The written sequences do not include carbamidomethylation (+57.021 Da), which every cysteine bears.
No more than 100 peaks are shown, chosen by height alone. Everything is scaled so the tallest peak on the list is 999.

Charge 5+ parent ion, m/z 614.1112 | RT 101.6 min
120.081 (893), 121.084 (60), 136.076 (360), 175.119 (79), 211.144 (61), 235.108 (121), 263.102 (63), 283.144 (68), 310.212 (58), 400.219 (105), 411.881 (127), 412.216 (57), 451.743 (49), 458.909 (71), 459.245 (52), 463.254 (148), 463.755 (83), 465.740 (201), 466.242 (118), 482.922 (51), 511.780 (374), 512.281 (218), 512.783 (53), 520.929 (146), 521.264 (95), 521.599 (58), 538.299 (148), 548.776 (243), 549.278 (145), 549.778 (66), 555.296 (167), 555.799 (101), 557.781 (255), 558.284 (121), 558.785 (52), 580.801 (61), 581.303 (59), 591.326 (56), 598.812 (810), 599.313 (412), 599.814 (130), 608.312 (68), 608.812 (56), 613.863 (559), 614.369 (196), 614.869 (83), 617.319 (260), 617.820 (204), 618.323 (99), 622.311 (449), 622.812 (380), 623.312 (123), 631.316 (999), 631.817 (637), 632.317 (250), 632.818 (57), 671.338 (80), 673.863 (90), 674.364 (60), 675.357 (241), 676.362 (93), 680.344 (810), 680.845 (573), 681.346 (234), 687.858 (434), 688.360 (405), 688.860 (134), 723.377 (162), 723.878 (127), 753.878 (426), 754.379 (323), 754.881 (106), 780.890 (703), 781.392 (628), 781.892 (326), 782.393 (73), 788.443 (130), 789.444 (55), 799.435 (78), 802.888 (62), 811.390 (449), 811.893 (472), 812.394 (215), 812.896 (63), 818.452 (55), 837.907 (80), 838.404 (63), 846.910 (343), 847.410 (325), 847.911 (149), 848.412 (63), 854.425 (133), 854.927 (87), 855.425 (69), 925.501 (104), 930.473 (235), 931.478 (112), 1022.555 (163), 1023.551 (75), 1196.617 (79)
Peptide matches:
#1 RALPHSHMPSFLADFYSSPHLHSLYR (very strong)
PTMs: none
Formula: C141H204N40O36S
Theoretical neutral mass: 3065.5083 Da
Precursor error: +3.7 ppm
Share of listed intensity explained: 89%
Cleavages seen: 16 of 25
Protein: AT-rich interactive domain-containing protein 5B (ARID5B, Q14865)
Protein positions: 817-842
Species: Homo sapiens
Order taken from the database: R1-H7, P9-S10, S23-Y25
Ions assigned: 175.119 y1; 538.299 y4; 675.357 y5; 788.443 y6; 925.501 y7; 463.254 y7++; 1022.555 y8; 511.780 y8++; 555.296 y9++; 1196.617 y10; 598.812 y10++; 680.344 y11++; 753.878 y12++; 811.390 y13++; 846.910 y14++; 799.435 b7; 400.219 b7++; 930.473 b8; 465.740 b8++; 557.781 b10++; 631.316 b11++; 687.858 b12++; 458.909 b12+++; 723.377 b13++; 780.890 b14++; 520.929 b14+++; 854.425 b15++; 671.338 y11-H2O++; 837.907 y14-H2O++; 548.776 b10-H2O++; 622.311 b11-H2O++; 211.144 LP internal; 235.108 SF internal; 263.102 DF internal; 120.081 immonium F; 136.076 immonium Y; 121.084 immonium F 13C; 459.245 b12+++ 13C; 463.755 y7++ 13C; 466.242 b8++ 13C; 512.281 y8++ 13C; 512.783 y8++ 13C2; 521.264 b14+++ 13C; 521.599 b14+++ 13C2; 549.278 b10-H2O++ 13C; 549.778 b10-H2O++ 13C2; 555.799 y9++ 13C; 558.284 b10++ 13C; 558.785 b10++ 13C2; 599.313 y10++ 13C; 599.814 y10++ 13C2; 622.812 b11-H2O++ 13C; 623.312 b11-H2O++ 13C2; 631.817 b11++ 13C; 632.317 b11++ 13C2; 632.818 b11++ 13C3; 676.362 y5 13C; 680.845 y11++ 13C; 681.346 y11++ 13C2; 688.360 b12++ 13C; 688.860 b12++ 13C2; 723.878 b13++ 13C; 754.379 y12++ 13C; 754.881 y12++ 13C2; 781.392 b14++ 13C; 781.892 b14++ 13C2; 782.393 b14++ 13C3; 789.444 y6 13C; 811.893 y13++ 13C; 812.394 y13++ 13C2; 812.896 y13++ 13C3; 838.404 y14-H2O++ 13C; 847.410 y14++ 13C; 847.911 y14++ 13C2; 848.412 y14++ 13C3; 854.927 b15++ 13C; 855.425 b15++ 13C2; 931.478 b8 13C; 1023.551 y8 13C

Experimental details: This sample is of Homo sapiens origin. Sample details: strain: U2OS; material: cells; method: Q Exactive HF. The digestion used trypsin. The fragments were produced by HCD.